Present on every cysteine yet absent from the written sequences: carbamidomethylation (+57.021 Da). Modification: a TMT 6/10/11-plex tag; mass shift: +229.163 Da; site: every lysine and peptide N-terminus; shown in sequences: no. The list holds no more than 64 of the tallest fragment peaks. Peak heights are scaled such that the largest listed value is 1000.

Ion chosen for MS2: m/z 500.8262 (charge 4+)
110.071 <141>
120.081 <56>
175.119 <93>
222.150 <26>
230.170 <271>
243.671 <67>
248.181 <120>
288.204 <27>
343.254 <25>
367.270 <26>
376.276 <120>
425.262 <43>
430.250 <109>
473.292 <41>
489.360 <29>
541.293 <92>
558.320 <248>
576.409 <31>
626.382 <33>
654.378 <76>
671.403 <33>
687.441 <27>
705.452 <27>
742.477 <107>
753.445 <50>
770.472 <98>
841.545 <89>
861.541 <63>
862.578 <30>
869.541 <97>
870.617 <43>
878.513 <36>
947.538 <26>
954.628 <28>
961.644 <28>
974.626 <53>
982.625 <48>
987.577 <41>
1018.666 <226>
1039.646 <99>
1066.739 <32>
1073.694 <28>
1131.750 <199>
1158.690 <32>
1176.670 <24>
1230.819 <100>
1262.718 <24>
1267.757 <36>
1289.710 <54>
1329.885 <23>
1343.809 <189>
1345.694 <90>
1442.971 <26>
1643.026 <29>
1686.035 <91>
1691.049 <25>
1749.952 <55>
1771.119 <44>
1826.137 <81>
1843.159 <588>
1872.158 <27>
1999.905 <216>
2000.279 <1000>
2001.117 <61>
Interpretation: GRDIVVLGVEKK
Probability correct: 99%
Modified residues: only the fixed ones
Molecular formula: C82[13C]12H165N20[15N]3O23
Calculated monoisotopic mass: 1999.2762 Da
Explained intensity: 53%
Bonds covered: 10 of 11
Precursor neutral mass: 1999.276 Da
Peaks accounted for: 2000.279 is p; 230.170 is cleaved tag; 558.320 is b3; 1018.666 is y5; 1131.750 is y6; 376.276 is y1; 742.477 is a5; 1230.819 is y7; 1039.646 is b8; 770.472 is b5; 869.541 is b6; 541.293 is b3-NH3; 841.545 is a6; 654.378 is b4-NH3; 753.445 is b5-NH3; 982.625 is b7; 1267.757 is b10; 671.403 is b4; 862.578 is y3; 954.628 is a7; 961.644 is y4; 222.150 is b2 2+; 367.270 is y2 2+; 1442.971 is y9; 1329.885 is y8

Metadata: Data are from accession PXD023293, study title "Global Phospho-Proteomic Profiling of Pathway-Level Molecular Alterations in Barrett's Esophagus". Biological source: Homo sapiens. The sample: material: esophageal biopsy; multiplexed: Barrett's esophagus, paired adjacent normal and non-Barrett's control biopsies. Cleavage enzyme: trypsin. Acquisition instrument: Q Exactive HF-X. Fragment peaks have been charge-reduced to 1+ wherever their charge could be determined.